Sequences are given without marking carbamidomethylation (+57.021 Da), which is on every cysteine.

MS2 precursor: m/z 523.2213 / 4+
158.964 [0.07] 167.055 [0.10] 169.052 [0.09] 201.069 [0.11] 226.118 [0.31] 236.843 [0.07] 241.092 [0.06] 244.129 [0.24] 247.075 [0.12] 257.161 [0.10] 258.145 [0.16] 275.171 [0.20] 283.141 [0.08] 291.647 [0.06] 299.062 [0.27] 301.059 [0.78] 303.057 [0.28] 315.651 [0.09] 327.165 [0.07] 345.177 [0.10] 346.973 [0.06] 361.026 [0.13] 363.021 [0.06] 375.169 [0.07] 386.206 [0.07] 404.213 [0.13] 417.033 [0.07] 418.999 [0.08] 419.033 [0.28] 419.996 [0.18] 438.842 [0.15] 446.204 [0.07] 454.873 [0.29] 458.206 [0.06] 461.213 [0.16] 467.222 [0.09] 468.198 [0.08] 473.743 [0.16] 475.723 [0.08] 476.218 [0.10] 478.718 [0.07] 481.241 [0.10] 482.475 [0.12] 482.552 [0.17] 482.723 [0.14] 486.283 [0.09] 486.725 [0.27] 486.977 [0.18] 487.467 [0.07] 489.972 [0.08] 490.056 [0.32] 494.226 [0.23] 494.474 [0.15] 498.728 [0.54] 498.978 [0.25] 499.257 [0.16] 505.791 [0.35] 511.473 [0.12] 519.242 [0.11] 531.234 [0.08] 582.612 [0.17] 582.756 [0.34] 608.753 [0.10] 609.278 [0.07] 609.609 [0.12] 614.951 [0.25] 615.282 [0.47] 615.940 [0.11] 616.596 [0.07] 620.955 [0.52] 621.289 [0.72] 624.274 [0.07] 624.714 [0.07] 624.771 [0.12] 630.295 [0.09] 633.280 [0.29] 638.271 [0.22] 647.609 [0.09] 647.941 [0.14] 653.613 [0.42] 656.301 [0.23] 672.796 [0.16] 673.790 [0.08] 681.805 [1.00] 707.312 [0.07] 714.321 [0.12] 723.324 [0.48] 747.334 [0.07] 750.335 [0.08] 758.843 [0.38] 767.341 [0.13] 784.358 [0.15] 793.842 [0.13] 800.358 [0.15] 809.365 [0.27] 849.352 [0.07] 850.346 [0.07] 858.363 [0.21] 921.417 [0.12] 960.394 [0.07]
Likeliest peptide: MDKTAT[Phospho]PTNEHQHDEQK
Certainty: 0.98
Modified residues: phosphorylation on T6
Molecular formula: C81H129N26O35PS
Backbone bonds with an ion: 13 of 16
Neutral mass: 2088.856 Da
What each peak is: 275.171 -> y2, 404.213 -> y3, 519.242 -> y4, 656.301 -> y5, 784.358 -> y6, 921.417 -> y7, 461.213 -> y7 2+, 582.756 -> y9 2+, 633.280 -> y10 2+, 681.805 -> y11 2+, 454.873 -> y11 3+, 858.363 -> y14 2+, 653.613 -> y16 3+, 247.075 -> b2, 375.169 -> b3, 476.218 -> b4, 257.161 -> y2-H2O, 258.145 -> y2-NH3, 386.206 -> y3-H2O, 624.274 -> y10-H2O 2+, 624.771 -> y10-NH3 2+, 672.796 -> y11-H2O 2+, 723.324 -> y12-H3PO4 2+, 758.843 -> y13-H3PO4 2+, 809.365 -> y14-H3PO4 2+, 849.352 -> y14-H2O 2+, 458.206 -> b4-H2O, 630.295 -> b6-H3PO4, 315.651 -> b6-H3PO4 2+, 498.728 -> parent-H3PO4 4+, 244.129 -> internal DK, 327.165 -> internal DKT-H2O, 345.177 -> internal DKT, 707.312 -> internal PTNEHQ, 498.978 -> parent-H3PO4 4+ isotope

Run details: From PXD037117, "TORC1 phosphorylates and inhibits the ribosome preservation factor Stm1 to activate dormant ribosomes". Species listed for the study: Saccharomyces cerevisiae and Homo sapiens. Sample conditions: extract: phosphopeptides (Fe(III)-IMAC enrichment). The instrument was Orbitrap Fusion Lumos.